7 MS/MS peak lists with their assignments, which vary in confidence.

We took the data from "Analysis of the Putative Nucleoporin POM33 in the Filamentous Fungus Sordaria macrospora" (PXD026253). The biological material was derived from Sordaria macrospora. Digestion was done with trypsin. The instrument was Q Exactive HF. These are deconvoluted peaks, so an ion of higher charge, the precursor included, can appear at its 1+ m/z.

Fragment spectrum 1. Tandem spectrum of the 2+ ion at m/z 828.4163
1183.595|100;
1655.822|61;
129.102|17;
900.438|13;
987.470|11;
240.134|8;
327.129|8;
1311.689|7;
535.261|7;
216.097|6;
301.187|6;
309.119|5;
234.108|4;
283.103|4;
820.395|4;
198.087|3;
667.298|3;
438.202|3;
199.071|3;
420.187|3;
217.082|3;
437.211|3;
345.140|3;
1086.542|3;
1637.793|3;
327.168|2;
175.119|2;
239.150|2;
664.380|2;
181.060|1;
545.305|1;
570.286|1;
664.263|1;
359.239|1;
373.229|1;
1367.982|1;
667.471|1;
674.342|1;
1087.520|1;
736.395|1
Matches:
* (+27.99)-TSQKPVSPEEGEALR: 0.65
* TS(+27.99)QKPVSPEEGEALR: 0.15
* T(+27.99)SQKPVSPEEGEALR: 0.10
Too few site-determining ions to place the modification firmly.
Protein's organism: Sordaria macrospora
Annotated peaks (top candidate):
1183.595|100 (y11);
1655.822|61 (parent);
129.102|17 (?);
900.438|13 (y8);
987.470|11 (y9);
240.134|8 (?);
327.129|8 (b3-H2O);
1311.689|7 (y12);
535.261|7 (y10-NH3 2+);
216.097|6 (SQ internal);
301.187|6 (?);
309.119|5 (?);
234.108|4 (?);
283.103|4 (?);
820.395|4 (?);
198.087|3 (SQ-H2O internal);
667.298|3 (?);
438.202|3 (?);
199.071|3 (b2-H2O);
420.187|3 (?);
217.082|3 (b2);
437.211|3 (?);
345.140|3 (b3);
1086.542|3 (y10);
1637.793|3 (?);
327.168|2 (?);
175.119|2 (y1);
239.150|2 (?);
664.380|2 (?);
181.060|1 (?);
545.305|1 (y5);
570.286|1 (b5);
664.263|1 (?);
359.239|1 (y3);
373.229|1 (?);
1367.982|1 (?);
667.471|1 (?);
674.342|1 (y6);
1087.520|1 (?);
736.395|1 (?)

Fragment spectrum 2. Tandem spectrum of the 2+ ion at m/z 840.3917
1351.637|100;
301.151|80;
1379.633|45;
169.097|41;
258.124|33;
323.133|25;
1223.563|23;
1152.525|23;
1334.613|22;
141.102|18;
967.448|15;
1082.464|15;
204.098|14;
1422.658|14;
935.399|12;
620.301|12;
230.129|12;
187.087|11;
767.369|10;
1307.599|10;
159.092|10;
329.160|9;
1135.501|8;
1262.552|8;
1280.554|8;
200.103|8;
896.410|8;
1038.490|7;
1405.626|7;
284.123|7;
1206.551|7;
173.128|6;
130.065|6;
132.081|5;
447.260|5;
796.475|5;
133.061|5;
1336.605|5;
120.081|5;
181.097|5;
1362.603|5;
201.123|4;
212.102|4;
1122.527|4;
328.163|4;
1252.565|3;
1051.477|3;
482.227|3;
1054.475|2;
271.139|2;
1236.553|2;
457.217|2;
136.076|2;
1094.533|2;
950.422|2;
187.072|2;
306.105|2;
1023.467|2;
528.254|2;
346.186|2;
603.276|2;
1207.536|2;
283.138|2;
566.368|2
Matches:
* AWAQANAAEFPTVPAN + a sodium ion in place of a proton (+21.982 Da) (site open): 0.90
Protein's organism: Sordaria macrospora
Annotated peaks:
1351.637|100 (a13);
301.151|80 (y3);
1379.633|45 (b13);
169.097|41 (PA internal);
258.124|33 (b2);
323.133|25 (?);
1223.563|23 (y12);
1152.525|23 (y11);
1334.613|22 (?);
141.102|18 (PA-CO internal);
967.448|15 (y9);
1082.464|15 (b10);
204.098|14 (y2);
1422.658|14 (y14);
935.399|12 (b9);
620.301|12 (?);
230.129|12 (a2);
187.087|11 (?);
767.369|10 (?);
1307.599|10 (?);
159.092|10 (imm W);
329.160|9 (b3);
1135.501|8 (y11-NH3);
1262.552|8 (b12-H2O);
1280.554|8 (b12);
200.103|8 (AQ internal);
896.410|8 (y8);
1038.490|7 (y10);
1405.626|7 (y14-NH3);
284.123|7 (y3-NH3);
1206.551|7 (?);
173.128|6 (TV-CO internal);
130.065|6 (?);
132.081|5 (?);
447.260|5 (?);
796.475|5 (?);
133.061|5 (y1);
1336.605|5 (?);
120.081|5 (imm F);
181.097|5 (?);
1362.603|5 (b13-NH3);
201.123|4 (TV internal);
212.102|4 (?);
1122.527|4 (?);
328.163|4 (ANAA internal);
1252.565|3 (a12);
1051.477|3 (?);
482.227|3 (?);
1054.475|2 (a10);
271.139|2 (AQA internal);
1236.553|2 (?);
457.217|2 (b4);
136.076|2 (?);
1094.533|2 (?);
950.422|2 (y9-NH3);
187.072|2 (y2-NH3);
306.105|2 (?);
1023.467|2 (?);
528.254|2 (b5);
346.186|2 (?);
603.276|2 (?);
1207.536|2 (?);
283.138|2 (y3-H2O);
566.368|2 (?)

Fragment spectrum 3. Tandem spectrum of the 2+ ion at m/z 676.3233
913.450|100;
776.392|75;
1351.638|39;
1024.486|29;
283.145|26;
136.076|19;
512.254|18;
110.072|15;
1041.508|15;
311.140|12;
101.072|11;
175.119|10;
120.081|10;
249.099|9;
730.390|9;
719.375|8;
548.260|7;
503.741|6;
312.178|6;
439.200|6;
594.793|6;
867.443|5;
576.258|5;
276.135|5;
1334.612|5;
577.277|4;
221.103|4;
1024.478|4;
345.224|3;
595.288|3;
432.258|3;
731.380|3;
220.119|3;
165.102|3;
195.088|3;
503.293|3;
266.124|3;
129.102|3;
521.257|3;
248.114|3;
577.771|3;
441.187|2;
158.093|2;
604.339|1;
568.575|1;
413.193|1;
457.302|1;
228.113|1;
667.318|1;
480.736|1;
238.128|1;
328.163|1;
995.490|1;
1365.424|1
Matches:
* YFQHGS(+27.99)TASGLR: 0.85
Chemical formula: C59H86N18O19 | Calculated monoisotopic mass: 1350.6317 Da | Precursor mass error: +0.3 ppm | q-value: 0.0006 | Protein's organism: Sordaria macrospora | Residues the ladder does not order: G10-L11
Annotated peaks:
913.450|100 (y9);
776.392|75 (y8);
1351.638|39 (parent);
1024.486|29 (?);
283.145|26 (a2);
136.076|19 (imm Y);
512.254|18 (y10-H2O 2+);
110.072|15 (imm H);
1041.508|15 (y10);
311.140|12 (b2);
101.072|11 (imm Q);
175.119|10 (y1);
120.081|10 (imm F);
249.099|9 (?);
730.390|9 (?);
719.375|8 (y7);
548.260|7 (a4);
503.741|6 (?);
312.178|6 (?);
439.200|6 (b3);
594.793|6 (y11 2+);
867.443|5 (?);
576.258|5 (b4);
276.135|5 (FQ internal);
1334.612|5 (?);
577.277|4 (?);
221.103|4 (?);
1024.478|4 (y10-NH3);
345.224|3 (y3);
595.288|3 (?);
432.258|3 (y4);
731.380|3 (?);
220.119|3 (?);
165.102|3 (?);
195.088|3 (HG internal);
503.293|3 (y5);
266.124|3 (QH internal);
129.102|3 (?);
521.257|3 (y10 2+);
248.114|3 (?);
577.771|3 (?);
441.187|2 (?);
158.093|2 (y1-NH3);
604.339|1 (y6);
568.575|1 (?);
413.193|1 (FQH internal);
457.302|1 (?);
228.113|1 (?);
667.318|1 (parent-H2O 2+);
480.736|1 (?);
238.128|1 (?);
328.163|1 (?);
995.490|1 (?);
1365.424|1 (?)

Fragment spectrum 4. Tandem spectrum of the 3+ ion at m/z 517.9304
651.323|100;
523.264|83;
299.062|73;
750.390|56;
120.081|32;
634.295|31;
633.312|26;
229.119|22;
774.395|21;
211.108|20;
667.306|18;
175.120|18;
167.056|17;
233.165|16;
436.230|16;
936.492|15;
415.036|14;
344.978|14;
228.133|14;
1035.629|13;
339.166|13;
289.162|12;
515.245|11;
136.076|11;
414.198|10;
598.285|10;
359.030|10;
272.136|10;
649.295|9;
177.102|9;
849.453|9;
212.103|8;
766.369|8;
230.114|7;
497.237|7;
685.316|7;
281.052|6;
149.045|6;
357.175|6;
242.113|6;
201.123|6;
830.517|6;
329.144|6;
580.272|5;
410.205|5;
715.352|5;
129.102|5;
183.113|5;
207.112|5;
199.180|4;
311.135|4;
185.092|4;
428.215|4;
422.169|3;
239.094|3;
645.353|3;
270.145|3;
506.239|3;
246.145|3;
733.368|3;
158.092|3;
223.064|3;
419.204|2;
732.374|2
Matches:
* (+27.99)-VTQGTTSVVQSFNR: 0.85
* VT(+27.99)QGTTSVVQSFNR: 0.05
Too few site-determining ions to place the modification firmly.
Chemical formula: C65H106N20O24 | Calculated monoisotopic mass: 1550.7689 Da | Precursor mass error: +0.3 ppm | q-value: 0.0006 | Residues the ladder does not order: V1-T2
Annotated peaks (top candidate):
651.323|100 (y5);
523.264|83 (y4);
299.062|73 (?);
750.390|56 (y6);
120.081|32 (imm F);
634.295|31 (y5-NH3);
633.312|26 (y5-H2O);
229.119|22 (b2);
774.395|21 (?);
211.108|20 (b2-H2O);
667.306|18 (?);
175.120|18 (y1);
167.056|17 (?);
233.165|16 (?);
436.230|16 (y3);
936.492|15 (y8);
415.036|14 (?);
344.978|14 (?);
228.133|14 (VQ internal);
1035.629|13 (?);
339.166|13 (b3-H2O);
289.162|12 (y2);
515.245|11 (b5);
136.076|11 (?);
414.198|10 (b4);
598.285|10 (b6-H2O);
359.030|10 (?);
272.136|10 (y2-NH3);
649.295|9 (?);
177.102|9 (?);
849.453|9 (y7);
212.103|8 (TQ-H2O internal);
766.369|8 (?);
230.114|7 (TQ internal);
497.237|7 (b5-H2O);
685.316|7 (b7-H2O);
281.052|6 (?);
149.045|6 (?);
357.175|6 (b3);
242.113|6 (?);
201.123|6 (a2);
830.517|6 (?);
329.144|6 (?);
580.272|5 (?);
410.205|5 (?);
715.352|5 (?);
129.102|5 (?);
183.113|5 (?);
207.112|5 (?);
199.180|4 (?);
311.135|4 (?);
185.092|4 (?);
428.215|4 (?);
422.169|3 (?);
239.094|3 (?);
645.353|3 (?);
270.145|3 (?);
506.239|3 (y4-NH3);
246.145|3 (?);
733.368|3 (y6-NH3);
158.092|3 (y1-NH3);
223.064|3 (?);
419.204|2 (y3-NH3);
732.374|2 (y6-H2O)

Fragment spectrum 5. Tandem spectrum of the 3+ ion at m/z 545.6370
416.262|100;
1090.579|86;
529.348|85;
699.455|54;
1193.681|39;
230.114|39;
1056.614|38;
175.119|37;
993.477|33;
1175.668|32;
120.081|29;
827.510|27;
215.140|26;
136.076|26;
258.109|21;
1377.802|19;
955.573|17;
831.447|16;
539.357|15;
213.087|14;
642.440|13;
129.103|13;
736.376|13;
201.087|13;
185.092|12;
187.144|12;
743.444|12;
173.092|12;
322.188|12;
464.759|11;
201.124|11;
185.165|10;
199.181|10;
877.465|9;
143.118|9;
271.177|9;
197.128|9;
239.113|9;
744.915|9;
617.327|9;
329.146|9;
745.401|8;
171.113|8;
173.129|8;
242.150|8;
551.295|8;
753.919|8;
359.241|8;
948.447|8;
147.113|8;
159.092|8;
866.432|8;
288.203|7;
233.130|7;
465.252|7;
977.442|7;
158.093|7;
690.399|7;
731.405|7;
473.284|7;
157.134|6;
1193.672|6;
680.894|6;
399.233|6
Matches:
* (+57.02)-AEAIHTQQGLLGALR: 0.75
* AE(+57.02)AIHTQQGLLGALR: 0.10
Too few site-determining ions to place the modification firmly.
Protein's organism: Sordaria macrospora
Annotated peaks (top candidate):
416.262|100 (y4);
1090.579|86 (?);
529.348|85 (y5);
699.455|54 (y7);
1193.681|39 (?);
230.114|39 (a2);
1056.614|38 (y10);
175.119|37 (y1);
993.477|33 (b9);
1175.668|32 (y11-H2O);
120.081|29 (?);
827.510|27 (y8);
215.140|26 (?);
136.076|26 (?);
258.109|21 (b2);
1377.802|19 (y13);
955.573|17 (y9);
831.447|16 (?);
539.357|15 (?);
213.087|14 (?);
642.440|13 (y6);
129.103|13 (?);
736.376|13 (?);
201.087|13 (EA internal);
185.092|12 (?);
187.144|12 (?);
743.444|12 (?);
173.092|12 (EA-CO internal);
322.188|12 (AIH internal);
464.759|11 (?);
201.124|11 (?);
185.165|10 (?);
199.181|10 (?);
877.465|9 (?);
143.118|9 (GL-CO internal);
271.177|9 (y2-NH3);
197.128|9 (?);
239.113|9 (HT internal);
744.915|9 (y14-H2O 2+);
617.327|9 (?);
329.146|9 (b3);
745.401|8 (y14-NH3 2+);
171.113|8 (GL internal);
173.129|8 (?);
242.150|8 (LGA internal);
551.295|8 (?);
753.919|8 (y14 2+);
359.241|8 (y3);
948.447|8 (?);
147.113|8 (?);
159.092|8 (?);
866.432|8 (?);
288.203|7 (y2);
233.130|7 (?);
465.252|7 (?);
977.442|7 (?);
158.093|7 (y1-NH3);
690.399|7 (?);
731.405|7 (?);
473.284|7 (?);
157.134|6 (?);
1193.672|6 (y11);
680.894|6 (y13-NH3 2+);
399.233|6 (y4-NH3)

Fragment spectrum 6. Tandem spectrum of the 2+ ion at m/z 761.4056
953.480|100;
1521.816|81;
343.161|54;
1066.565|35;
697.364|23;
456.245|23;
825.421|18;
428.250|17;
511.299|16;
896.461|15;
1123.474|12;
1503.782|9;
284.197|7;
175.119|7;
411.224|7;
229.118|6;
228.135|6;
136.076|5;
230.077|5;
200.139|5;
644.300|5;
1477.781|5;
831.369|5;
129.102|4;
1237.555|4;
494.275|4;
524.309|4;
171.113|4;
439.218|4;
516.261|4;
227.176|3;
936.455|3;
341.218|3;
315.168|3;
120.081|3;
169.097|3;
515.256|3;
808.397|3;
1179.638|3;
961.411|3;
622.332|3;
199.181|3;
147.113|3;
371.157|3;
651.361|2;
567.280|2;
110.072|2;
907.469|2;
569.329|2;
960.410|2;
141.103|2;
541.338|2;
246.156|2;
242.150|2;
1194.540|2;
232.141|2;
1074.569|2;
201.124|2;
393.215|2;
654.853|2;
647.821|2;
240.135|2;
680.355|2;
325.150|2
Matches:
* IDNLIGAQGT(+27.99)PPAAR: 0.90
Chemical formula: C65H108N20O22 | Calculated monoisotopic mass: 1520.7947 Da | Precursor mass error: +1.3 ppm | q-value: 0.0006 | Protein's organism: Sordaria macrospora | Residues the ladder does not order: I1-D2, G9-T10, P11-A13
Annotated peaks:
953.480|100 (y10);
1521.816|81 (?);
343.161|54 (b3);
1066.565|35 (y11);
697.364|23 (y7);
456.245|23 (b4);
825.421|18 (y8);
428.250|17 (a4);
511.299|16 (y5);
896.461|15 (y9);
1123.474|12 (?);
1503.782|9 (?);
284.197|7 (LIG internal);
175.119|7 (y1);
411.224|7 (?);
229.118|6 (b2);
228.135|6 (NL internal);
136.076|5 (?);
230.077|5 (DN internal);
200.139|5 (NL-CO internal);
644.300|5 (?);
1477.781|5 (?);
831.369|5 (?);
129.102|4 (?);
1237.555|4 (?);
494.275|4 (y5-NH3);
524.309|4 (?);
171.113|4 (IG internal);
439.218|4 (b4-NH3);
516.261|4 (?);
227.176|3 (LI internal);
936.455|3 (y10-NH3);
341.218|3 (NLI internal);
315.168|3 (a3);
120.081|3 (?);
169.097|3 (PA internal);
515.256|3 (?);
808.397|3 (y8-NH3);
1179.638|3 (y12);
961.411|3 (?);
622.332|3 (y6-H2O);
199.181|3 (LI-CO internal);
147.113|3 (?);
371.157|3 (?);
651.361|2 (?);
567.280|2 (?);
110.072|2 (?);
907.469|2 (?);
569.329|2 (b5);
960.410|2 (?);
141.103|2 (PA-CO internal);
541.338|2 (a5);
246.156|2 (y2);
242.150|2 (IGA internal);
1194.540|2 (?);
232.141|2 (?);
1074.569|2 (?);
201.124|2 (a2);
393.215|2 (?);
654.853|2 (?);
647.821|2 (?);
240.135|2 (PAA internal);
680.355|2 (b7-NH3);
325.150|2 (b3-H2O)

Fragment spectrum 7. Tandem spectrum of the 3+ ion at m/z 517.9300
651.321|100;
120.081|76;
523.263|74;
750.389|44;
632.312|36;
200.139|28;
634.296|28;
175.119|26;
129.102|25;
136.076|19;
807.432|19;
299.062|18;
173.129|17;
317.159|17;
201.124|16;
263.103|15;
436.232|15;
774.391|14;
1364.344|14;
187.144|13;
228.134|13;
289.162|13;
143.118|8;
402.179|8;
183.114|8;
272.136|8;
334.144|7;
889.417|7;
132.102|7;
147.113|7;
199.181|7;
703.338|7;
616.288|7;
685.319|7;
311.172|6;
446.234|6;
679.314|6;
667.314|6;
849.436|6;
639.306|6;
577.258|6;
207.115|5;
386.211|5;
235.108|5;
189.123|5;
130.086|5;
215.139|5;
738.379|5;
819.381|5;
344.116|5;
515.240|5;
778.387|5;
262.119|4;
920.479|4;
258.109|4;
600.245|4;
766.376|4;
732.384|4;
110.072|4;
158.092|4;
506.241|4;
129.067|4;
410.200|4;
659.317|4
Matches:
* VTQGT(+27.99)TSVVQSFNR: 0.50
* VTQGTT(+27.99)SVVQSFNR: 0.20
* VTQGTTS(+27.99)VVQSFNR: 0.15
Too few site-determining ions to place the modification firmly.
Annotated peaks (top candidate):
651.321|100 (y5);
120.081|76 (imm F);
523.263|74 (y4);
750.389|44 (y6);
632.312|36 (?);
200.139|28 (VQ-CO internal);
634.296|28 (y5-NH3);
175.119|26 (y1);
129.102|25 (?);
136.076|19 (?);
807.432|19 (?);
299.062|18 (?);
173.129|17 (a2);
317.159|17 (y5-H2O 2+);
201.124|16 (b2);
263.103|15 (?);
436.232|15 (y3);
774.391|14 (?);
1364.344|14 (?);
187.144|13 (?);
228.134|13 (VQ internal);
289.162|13 (y2);
143.118|8 (?);
402.179|8 (?);
183.114|8 (b2-H2O);
272.136|8 (y2-NH3);
334.144|7 (?);
889.417|7 (?);
132.102|7 (?);
147.113|7 (?);
199.181|7 (?);
703.338|7 (?);
616.288|7 (?);
685.319|7 (b7-H2O);
311.172|6 (b3-H2O);
446.234|6 (?);
679.314|6 (?);
667.314|6 (?);
849.436|6 (?);
639.306|6 (?);
577.258|6 (?);
207.115|5 (SF-CO internal);
386.211|5 (?);
235.108|5 (SF internal);
189.123|5 (?);
130.086|5 (?);
215.139|5 (?);
738.379|5 (?);
819.381|5 (?);
344.116|5 (?);
515.240|5 (?);
778.387|5 (?);
262.119|4 (FN internal);
920.479|4 (?);
258.109|4 (?);
600.245|4 (?);
766.376|4 (?);
732.384|4 (y6-H2O);
110.072|4 (?);
158.092|4 (y1-NH3);
506.241|4 (y4-NH3);
129.067|4 (?);
410.200|4 (?);
659.317|4 (?)